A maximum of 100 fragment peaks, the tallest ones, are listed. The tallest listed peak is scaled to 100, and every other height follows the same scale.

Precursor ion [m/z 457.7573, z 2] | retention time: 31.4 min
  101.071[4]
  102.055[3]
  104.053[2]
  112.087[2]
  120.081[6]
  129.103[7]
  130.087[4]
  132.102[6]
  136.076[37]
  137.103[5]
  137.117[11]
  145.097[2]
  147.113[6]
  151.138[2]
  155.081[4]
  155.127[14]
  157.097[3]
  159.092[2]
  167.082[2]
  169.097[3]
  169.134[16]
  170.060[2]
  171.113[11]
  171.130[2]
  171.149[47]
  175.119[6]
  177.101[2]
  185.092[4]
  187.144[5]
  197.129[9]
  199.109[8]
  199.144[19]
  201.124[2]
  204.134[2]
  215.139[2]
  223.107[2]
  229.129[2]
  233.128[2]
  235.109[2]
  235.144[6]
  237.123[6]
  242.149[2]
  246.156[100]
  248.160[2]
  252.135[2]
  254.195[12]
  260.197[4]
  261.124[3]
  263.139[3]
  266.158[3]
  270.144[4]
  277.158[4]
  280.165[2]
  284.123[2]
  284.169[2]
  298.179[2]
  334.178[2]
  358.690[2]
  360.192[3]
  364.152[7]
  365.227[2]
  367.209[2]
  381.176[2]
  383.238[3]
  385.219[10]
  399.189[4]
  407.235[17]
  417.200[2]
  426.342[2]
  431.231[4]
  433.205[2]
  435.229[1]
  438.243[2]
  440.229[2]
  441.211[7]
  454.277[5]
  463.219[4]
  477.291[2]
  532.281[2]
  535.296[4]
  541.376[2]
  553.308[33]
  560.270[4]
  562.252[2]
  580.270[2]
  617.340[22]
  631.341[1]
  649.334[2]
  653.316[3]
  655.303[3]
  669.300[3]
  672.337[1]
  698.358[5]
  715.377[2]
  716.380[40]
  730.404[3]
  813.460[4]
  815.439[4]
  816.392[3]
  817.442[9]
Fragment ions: 155.127 (y_1+ +K(+8.01)), 254.195 (y_2+ +V), 383.238 (y_3+ +E), 454.277 (y_4+ +A), 617.340 (y_5+ +Y), 813.460 (y_7+ +PV), 407.235 (y_7++), 199.109 (b_2+ +TP), 298.179 (b_3+ +V), 532.281 (b_5+ +YA), 137.117 (y_1-H2O+), 365.227 (y_3-H2O+), 280.165 (b_3-H2O+), 171.113 (a_2+), 334.178 (int. VYA), 360.192 (int. PVY), 364.152 (int. YAE), 431.231 (int. PVYA), 463.219 (int. VYAE), 560.270 (int. PVYAE), 102.055 (immonium E), 136.076 (immonium Y)
First choice: TPVYAEVK(+8.01)
Confidence in the match: 0.99
PTMs: a heavy SILAC label on K8; Formula: C36[13C]6H67N7[15N]2O13; Intensity explained: 27%; Bond coverage: 7 of 7; Measured neutral mass: 913.500 Da; Order taken from the database: none

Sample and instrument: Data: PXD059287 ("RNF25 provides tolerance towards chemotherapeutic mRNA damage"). The sample comes from Homo sapiens. Sample details: strain: HAP1; material: cells; dose: 5 µM; time: 4 hours; extract: diGly (ubiquitin remnant) peptide enrichment. The enzyme used for digestion was trypsin. Which instrument and fragmentation? Q Exactive Plus and HCD.